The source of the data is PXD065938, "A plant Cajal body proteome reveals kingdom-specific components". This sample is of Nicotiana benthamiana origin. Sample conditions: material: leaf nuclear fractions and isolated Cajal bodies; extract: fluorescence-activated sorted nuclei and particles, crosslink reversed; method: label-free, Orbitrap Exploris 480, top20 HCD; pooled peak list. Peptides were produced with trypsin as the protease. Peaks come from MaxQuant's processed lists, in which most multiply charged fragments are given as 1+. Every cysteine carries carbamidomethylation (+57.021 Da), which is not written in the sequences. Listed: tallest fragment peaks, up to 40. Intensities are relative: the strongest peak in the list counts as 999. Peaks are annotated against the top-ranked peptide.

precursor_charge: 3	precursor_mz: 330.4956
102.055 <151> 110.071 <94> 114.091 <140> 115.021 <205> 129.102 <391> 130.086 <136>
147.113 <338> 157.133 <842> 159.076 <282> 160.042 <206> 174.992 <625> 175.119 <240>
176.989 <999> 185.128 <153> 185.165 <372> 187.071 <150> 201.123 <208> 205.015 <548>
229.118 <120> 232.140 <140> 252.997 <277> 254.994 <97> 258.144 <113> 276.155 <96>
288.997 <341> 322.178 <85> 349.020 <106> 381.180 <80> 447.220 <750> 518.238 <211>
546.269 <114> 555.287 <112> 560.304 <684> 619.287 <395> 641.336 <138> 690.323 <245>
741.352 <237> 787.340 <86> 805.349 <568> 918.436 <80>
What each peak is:
ion	m/z
a2	157.133
y7	805.349
y5	619.287
y1-H2O	129.102
y1	147.113
y6	690.323
y7-CH4SO	741.352
y4	518.238
b2	185.128
y1-NH3	130.086
y5-CH4SO	555.287
imm. H	110.071
y7-H2O	787.340
y8	918.436
y3	381.180
Match: ALDATHM[Oxidation]SK
P(correct): 99%
Not ruled out: -
Mods: oxidation on M7; Elemental formula: C40H68N12O15S; Calculated monoisotopic mass: 988.4648 Da; Mass error: +0.2 ppm; Matched intensity: 36%; Stretches of unproven order: M7-S8